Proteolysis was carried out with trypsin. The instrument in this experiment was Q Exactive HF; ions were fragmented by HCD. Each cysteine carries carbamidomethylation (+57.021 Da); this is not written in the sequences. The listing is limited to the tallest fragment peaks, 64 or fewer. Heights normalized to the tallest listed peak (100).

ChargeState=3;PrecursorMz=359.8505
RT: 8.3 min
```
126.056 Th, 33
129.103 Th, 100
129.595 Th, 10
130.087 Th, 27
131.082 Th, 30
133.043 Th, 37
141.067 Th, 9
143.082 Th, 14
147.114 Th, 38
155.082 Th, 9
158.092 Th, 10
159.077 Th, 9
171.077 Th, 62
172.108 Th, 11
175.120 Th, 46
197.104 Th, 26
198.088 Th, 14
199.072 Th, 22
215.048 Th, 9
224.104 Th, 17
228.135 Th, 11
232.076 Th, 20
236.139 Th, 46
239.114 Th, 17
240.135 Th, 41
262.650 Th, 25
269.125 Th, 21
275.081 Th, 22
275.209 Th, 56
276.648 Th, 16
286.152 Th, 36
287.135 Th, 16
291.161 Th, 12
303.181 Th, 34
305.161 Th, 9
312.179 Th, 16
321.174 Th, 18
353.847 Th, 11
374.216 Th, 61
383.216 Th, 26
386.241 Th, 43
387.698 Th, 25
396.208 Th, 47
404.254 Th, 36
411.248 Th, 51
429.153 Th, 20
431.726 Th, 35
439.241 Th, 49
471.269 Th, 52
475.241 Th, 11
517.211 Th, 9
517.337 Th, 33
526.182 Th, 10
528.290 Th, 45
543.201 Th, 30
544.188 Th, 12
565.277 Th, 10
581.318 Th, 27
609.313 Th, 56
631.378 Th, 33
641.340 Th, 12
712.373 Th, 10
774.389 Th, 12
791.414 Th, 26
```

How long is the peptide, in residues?
Its length is 9 residues.

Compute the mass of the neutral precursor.
(m/z − 1.00728) × 3 = 1076.530 Da.

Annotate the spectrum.
147.114: y1 | 275.209: y2 | 404.254: y3 | 517.337: y4 | 631.378: y5 | 791.414: y6 | 396.208: y6++ | 431.726: y7++ | 475.241: y8++ | 287.135: b3 | 129.103: y1-H2O | 130.087: y1-NH3 | 129.595: y2-NH3++ | 386.241: y3-H2O | 774.389: y6-NH3 | 387.698: y6-NH3++ | 198.088: b2-H2O | 199.072: b2-NH3 | 269.125: b3-H2O | 429.153: b4-H2O | 543.201: b5-H2O | 544.188: b5-NH3 | 353.847: prec-H2O+++ | 517.211: internal CNLE | 133.043: imm. C(cam)

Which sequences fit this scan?
QSACNLEKK 99%

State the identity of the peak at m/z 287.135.
The signal at m/z 287.135 is annotated b3: the first 3 residues (QSA), charge 1+.